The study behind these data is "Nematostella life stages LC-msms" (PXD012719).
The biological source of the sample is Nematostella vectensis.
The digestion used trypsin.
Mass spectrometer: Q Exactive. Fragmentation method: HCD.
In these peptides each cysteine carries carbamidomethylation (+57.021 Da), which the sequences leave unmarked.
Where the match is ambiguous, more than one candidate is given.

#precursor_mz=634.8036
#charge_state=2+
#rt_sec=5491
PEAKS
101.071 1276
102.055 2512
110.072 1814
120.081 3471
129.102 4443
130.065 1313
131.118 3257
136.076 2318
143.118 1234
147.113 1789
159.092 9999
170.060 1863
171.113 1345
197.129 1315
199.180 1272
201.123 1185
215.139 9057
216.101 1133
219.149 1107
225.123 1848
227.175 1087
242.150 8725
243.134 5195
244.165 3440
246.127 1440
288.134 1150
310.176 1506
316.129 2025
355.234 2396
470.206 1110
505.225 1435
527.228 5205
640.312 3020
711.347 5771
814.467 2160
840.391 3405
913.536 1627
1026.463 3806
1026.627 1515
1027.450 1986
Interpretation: LEWEALGCYK
Est. probability: 99%
Other contenders: n/a
Modifications: only the fixed ones
Elemental formula: C58H85N13O17S
Calculated monoisotopic mass: 1267.5907 Da
Intensity explained: 69%
Bond coverage: 8 of 9
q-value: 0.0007
Organism: Nematostella vectensis
Neutral mass: 1267.593 Da
Peptide ends: one end was not made by the enzyme
Order taken from the database: L1-E2
Matched peaks: imm. E 102.055; y(1)-H2O 129.102; imm. Y 136.076; LG-CO internal 143.118; y(1) 147.113; imm. W 159.092; LG internal 171.113; a(2) 215.139; b(2)-H2O 225.123; ALG internal 242.150; b(2) 243.134; EW-CO internal 288.134; y(2) 310.176; EW internal 316.129; y(3) 470.206; y(8)-NH3^2+ 505.225; y(4) 527.228; y(5) 640.312; y(6) 711.347; y(7) 840.391; y(8) 1026.463